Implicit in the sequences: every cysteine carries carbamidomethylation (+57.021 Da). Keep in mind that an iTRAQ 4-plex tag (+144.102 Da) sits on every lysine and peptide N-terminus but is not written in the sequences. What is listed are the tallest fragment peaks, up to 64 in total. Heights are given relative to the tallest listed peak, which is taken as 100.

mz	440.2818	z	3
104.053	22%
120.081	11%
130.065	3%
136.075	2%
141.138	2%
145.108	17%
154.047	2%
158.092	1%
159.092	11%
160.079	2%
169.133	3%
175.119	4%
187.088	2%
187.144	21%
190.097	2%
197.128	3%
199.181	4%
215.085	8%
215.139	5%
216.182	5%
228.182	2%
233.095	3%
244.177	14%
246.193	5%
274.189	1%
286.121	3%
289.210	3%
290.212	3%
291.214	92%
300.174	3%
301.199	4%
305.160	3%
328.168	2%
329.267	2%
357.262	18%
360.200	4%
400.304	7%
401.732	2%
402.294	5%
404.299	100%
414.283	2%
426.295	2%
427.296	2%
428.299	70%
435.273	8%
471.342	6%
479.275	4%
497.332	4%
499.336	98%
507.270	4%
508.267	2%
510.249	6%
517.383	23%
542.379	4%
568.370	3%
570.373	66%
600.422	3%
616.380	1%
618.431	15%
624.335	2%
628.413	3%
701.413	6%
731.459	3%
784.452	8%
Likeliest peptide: VLAAAMTLLK
Reliability: 0.99
Modified residues: only the fixed ones; Monoisotopic mass: 1317.8298 Da; Mass error: -4.7 ppm; Explained intensity: 83%; Bond coverage: 9 of 9; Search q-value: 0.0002
Matched peaks:
104.053	22% = M immonium
120.081	11% = ?
130.065	3% = ?
136.075	2% = ?
141.138	2% = ?
145.108	17% = whole tag
154.047	2% = ?
158.092	1% = ?
159.092	11% = ?
160.079	2% = ?
169.133	3% = ?
175.119	4% = ?
187.088	2% = ?
187.144	21% = int(TL-CO)
190.097	2% = ?
197.128	3% = int(TL-H2O)
199.181	4% = ?
215.085	8% = int(MT-H2O)
215.139	5% = int(TL)
216.182	5% = a1
228.182	2% = ?
233.095	3% = int(MT)
244.177	14% = b1
246.193	5% = ?
274.189	1% = y1-NH3
286.121	3% = ?
289.210	3% = ?
290.212	3% = ?
291.214	92% = y1
300.174	3% = ?
301.199	4% = ?
305.160	3% = ?
328.168	2% = ?
329.267	2% = a2
357.262	18% = b2
360.200	4% = ?
400.304	7% = a3
401.732	2% = ?
402.294	5% = ?
404.299	100% = y2
414.283	2% = ?
426.295	2% = ?
427.296	2% = ?
428.299	70% = b3
435.273	8% = ?
471.342	6% = a4
479.275	4% = ?
497.332	4% = ?
499.336	98% = b4
507.270	4% = ?
508.267	2% = ?
510.249	6% = ?
517.383	23% = y3
542.379	4% = a5
568.370	3% = ?
570.373	66% = b5
600.422	3% = y4-H2O
616.380	1% = ?
618.431	15% = y4
624.335	2% = ?
628.413	3% = ?
701.413	6% = b6
731.459	3% = y5-H2O
784.452	8% = b7-H2O

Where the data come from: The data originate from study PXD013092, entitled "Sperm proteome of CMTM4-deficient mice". Species sampled: Mus musculus. Sample details: material: sperm; itraq mix: Cmtm4 knockout and wild type. The protein sample was treated with trypsin for digestion. The peptides were measured on Q Exactive.